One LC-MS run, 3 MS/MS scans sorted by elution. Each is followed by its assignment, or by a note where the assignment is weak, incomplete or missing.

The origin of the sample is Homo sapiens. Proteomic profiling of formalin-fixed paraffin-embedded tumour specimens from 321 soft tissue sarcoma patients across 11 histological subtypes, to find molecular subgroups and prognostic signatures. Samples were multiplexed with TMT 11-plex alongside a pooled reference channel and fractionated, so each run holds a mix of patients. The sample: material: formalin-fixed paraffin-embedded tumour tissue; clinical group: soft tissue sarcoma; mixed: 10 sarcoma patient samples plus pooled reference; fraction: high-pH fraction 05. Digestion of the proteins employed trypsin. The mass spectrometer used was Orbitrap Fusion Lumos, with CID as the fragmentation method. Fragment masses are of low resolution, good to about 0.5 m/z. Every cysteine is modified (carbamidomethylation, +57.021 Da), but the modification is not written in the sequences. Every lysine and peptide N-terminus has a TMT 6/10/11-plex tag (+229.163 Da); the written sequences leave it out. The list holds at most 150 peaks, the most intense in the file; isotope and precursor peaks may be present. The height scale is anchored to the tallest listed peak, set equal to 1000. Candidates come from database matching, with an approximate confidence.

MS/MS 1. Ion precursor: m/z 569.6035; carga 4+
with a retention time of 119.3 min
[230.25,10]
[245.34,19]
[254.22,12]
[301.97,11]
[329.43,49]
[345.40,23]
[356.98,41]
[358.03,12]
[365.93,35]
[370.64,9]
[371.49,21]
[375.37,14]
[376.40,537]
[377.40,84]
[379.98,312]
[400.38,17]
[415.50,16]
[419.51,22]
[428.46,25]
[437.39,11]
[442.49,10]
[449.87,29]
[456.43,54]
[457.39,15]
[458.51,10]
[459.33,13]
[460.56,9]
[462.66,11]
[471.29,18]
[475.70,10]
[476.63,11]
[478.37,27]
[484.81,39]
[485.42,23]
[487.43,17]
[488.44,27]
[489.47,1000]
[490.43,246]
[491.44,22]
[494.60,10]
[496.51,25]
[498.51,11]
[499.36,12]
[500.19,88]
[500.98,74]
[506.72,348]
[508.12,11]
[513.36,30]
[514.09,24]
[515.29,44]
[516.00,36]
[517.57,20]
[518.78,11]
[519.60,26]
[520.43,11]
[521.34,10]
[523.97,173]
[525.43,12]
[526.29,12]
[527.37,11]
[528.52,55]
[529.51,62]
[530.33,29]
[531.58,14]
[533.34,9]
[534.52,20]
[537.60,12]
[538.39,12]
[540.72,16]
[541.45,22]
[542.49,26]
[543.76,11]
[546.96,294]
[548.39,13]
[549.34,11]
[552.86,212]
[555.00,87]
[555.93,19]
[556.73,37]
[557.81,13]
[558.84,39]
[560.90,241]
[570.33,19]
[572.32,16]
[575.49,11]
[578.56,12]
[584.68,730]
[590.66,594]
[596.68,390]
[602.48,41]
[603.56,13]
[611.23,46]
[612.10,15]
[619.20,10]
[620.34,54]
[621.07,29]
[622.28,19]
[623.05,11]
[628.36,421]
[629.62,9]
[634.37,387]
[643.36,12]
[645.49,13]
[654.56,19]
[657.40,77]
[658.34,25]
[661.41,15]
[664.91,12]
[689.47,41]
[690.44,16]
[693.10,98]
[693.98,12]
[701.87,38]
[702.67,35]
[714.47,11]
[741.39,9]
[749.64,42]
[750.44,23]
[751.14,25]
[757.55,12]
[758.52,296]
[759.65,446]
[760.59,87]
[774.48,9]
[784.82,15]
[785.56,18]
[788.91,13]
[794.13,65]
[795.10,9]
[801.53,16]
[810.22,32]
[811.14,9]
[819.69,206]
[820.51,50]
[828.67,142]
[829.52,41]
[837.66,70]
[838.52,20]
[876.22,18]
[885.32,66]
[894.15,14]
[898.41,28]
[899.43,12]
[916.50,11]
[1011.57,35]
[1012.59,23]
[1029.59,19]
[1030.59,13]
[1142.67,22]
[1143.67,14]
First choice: VAEQTPLSALYLASLIK
Posterior probability: 99%
Close rivals: nothing close
Error: +10.7 ppm; Protein's organism: Homo sapiens; Stretches of unproven order: V1-E3, P6-L12
Annotated peaks: 376.40 (y1), 377.40 (y1 iso1), 379.98 (b5^2), 489.47 (y2), 490.43 (y2 iso1), 529.51 (b3), 530.33 (b3 iso1), 555.00 (b9-H2O^2), 602.48 (y3), 603.56 (y3 iso1), 657.40 (b4), 658.34 (b4 iso1), 689.47 (y4), 690.44 (y4 iso1), 693.10 (b11-H2O^2), 758.52 (b5), 759.65 (y12^2), 760.59 (y5), 794.13 (b13^2), 810.22 (y13^2), 828.67 (b14-H2O^2)

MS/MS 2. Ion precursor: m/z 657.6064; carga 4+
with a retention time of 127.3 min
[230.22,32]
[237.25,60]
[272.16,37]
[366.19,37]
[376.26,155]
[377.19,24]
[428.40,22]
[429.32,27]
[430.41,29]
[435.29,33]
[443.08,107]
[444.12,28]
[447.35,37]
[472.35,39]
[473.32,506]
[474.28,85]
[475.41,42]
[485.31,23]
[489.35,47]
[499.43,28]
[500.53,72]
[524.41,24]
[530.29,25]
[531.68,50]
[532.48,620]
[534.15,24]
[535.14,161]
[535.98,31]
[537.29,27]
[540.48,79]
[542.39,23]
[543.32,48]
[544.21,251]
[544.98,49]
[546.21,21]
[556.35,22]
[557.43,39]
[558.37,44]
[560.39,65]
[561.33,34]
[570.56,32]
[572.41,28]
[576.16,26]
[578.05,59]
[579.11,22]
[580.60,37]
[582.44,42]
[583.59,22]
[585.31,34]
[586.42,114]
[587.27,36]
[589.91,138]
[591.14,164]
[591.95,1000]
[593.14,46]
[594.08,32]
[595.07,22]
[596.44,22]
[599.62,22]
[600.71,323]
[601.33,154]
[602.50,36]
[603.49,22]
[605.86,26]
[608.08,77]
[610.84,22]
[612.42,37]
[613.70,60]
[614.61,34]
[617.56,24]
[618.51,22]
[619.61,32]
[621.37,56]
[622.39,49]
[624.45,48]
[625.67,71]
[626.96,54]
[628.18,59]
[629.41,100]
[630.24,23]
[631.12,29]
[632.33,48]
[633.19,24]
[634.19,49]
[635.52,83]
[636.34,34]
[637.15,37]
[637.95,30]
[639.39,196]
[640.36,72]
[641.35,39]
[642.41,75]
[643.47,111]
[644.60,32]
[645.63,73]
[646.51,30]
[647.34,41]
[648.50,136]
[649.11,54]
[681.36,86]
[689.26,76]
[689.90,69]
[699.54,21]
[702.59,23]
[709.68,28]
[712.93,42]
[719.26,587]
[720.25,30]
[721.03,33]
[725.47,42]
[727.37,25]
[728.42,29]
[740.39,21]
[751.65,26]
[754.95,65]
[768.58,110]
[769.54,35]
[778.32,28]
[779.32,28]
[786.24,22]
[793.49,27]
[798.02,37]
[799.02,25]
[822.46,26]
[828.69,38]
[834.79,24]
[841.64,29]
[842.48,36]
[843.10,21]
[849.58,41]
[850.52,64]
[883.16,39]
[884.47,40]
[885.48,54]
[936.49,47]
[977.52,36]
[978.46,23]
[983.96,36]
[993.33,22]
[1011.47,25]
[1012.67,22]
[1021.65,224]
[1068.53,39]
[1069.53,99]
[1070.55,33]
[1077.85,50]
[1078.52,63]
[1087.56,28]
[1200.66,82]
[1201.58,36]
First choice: NSEVYQEVQAMFDTLGIPK
Posterior probability: 90%
Close rivals: nothing close
Error: +9.4 ppm; Protein's organism: Homo sapiens; Stretches of unproven order: N1-Y5, Q6-V8, Q9-L15
Annotated peaks: 376.26 (y1), 377.19 (y1 iso1), 473.32 (y2), 474.28 (y2 iso1), 532.48 (a3), 586.42 (y3), 587.27 (y3 iso1), 589.91 (b8^2), 643.47 (y4), 644.60 (y4 iso1), 822.46 (b5), 1021.65 (b16^2)

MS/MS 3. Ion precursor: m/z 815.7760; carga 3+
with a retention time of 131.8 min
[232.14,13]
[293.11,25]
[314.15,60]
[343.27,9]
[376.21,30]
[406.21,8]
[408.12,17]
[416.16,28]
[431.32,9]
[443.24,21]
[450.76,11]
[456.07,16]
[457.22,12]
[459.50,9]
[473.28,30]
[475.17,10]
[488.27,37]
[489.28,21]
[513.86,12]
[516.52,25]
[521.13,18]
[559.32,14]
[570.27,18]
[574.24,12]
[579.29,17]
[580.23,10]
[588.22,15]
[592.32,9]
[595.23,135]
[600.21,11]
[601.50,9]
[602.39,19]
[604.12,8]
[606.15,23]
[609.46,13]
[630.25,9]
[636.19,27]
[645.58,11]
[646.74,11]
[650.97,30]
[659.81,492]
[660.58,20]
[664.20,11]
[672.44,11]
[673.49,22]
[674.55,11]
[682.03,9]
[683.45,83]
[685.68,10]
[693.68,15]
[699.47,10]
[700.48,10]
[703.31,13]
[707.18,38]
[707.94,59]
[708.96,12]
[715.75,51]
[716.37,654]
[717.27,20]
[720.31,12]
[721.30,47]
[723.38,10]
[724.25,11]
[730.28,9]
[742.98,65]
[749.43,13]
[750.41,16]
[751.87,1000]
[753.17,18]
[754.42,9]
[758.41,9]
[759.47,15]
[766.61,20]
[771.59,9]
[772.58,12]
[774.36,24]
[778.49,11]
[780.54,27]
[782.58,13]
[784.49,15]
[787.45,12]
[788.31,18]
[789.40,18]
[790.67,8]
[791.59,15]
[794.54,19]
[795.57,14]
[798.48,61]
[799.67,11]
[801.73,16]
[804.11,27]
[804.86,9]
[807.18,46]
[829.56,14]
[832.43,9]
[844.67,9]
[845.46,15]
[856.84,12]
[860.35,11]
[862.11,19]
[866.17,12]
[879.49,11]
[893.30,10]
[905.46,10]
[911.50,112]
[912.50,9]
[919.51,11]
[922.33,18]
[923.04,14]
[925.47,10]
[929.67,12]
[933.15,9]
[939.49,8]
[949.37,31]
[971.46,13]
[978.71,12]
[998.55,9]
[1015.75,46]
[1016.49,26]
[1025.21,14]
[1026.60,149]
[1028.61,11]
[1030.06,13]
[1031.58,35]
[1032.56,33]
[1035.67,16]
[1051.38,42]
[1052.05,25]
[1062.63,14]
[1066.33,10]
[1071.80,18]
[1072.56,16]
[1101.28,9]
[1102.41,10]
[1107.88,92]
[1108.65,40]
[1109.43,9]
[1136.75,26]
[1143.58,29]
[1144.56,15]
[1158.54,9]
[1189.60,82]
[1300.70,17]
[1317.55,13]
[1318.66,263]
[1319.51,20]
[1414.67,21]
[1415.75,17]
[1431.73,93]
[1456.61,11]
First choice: LPVM(ox)TMIPDVDCLLWAIGR
Posterior probability: 60%
Close rivals: LPVMTM(ox)IPDVDCLLWAIGR, 30%
Protein's organism: Homo sapiens
Annotated peaks, assuming the first: 416.16 (y4), 659.81 (y11^2), 707.94 (y12^2), 1015.75 (b15^2), 1031.58 (b7), 1052.05 (y18^2), 1107.88 (b17^2), 1414.67 (y12), 1415.75 (y12 iso1)